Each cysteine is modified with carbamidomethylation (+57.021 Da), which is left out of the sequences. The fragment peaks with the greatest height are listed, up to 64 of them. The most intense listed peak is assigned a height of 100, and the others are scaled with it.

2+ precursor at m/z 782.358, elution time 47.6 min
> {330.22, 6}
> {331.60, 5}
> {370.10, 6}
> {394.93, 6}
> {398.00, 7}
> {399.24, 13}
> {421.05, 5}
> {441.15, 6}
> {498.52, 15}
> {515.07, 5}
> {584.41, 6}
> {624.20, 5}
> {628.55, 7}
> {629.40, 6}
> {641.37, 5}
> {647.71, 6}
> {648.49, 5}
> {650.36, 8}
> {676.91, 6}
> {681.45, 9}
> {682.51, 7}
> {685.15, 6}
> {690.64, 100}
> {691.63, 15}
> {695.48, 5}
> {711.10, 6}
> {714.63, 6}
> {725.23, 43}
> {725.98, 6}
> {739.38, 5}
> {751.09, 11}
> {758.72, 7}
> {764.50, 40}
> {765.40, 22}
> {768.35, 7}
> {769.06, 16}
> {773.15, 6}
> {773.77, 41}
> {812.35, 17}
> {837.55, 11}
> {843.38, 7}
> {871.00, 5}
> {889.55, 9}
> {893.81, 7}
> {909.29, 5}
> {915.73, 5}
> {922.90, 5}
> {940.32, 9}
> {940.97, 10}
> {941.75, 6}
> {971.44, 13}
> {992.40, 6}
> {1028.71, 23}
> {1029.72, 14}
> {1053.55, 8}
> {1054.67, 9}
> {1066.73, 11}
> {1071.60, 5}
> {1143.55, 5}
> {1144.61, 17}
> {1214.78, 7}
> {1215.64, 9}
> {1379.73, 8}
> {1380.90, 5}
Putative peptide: DSFADGWGVMVSHR
Assignment confidence: fairly high, 90%
Alternatives: none close
Mods: none | Molecular formula: C68H98N20O21S | Bond coverage: 7 of 13 | Neutral mass: 1562.701 Da | Stretches of unproven order: A4-D5, W7-M10, S12-R14
Peaks accounted for: 399.24 (y3), 498.52 (y4), 515.07 (y9++), 681.45 (y12++), 725.23 (y13++), 773.77 (precursor-H2O++), 971.44 (y8), 1028.71 (y9), 1029.72 (y9 13C), 1066.73 (b10), 1214.78 (y11)

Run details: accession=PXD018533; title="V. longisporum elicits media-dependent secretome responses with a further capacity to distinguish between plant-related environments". Sample origin: Verticillium longisporum. Sample conditions: strain: Vl43; material: culture supernatant (exoproteome); medium: simulated xylem medium; time: 4 days in test medium after 4 days pre-culture. Protein digestion was performed with trypsin. Mass spectrometer LTQ Orbitrap Velos, fragmentation CID. Low-resolution MS/MS; allow 0.5 m/z on fragment masses.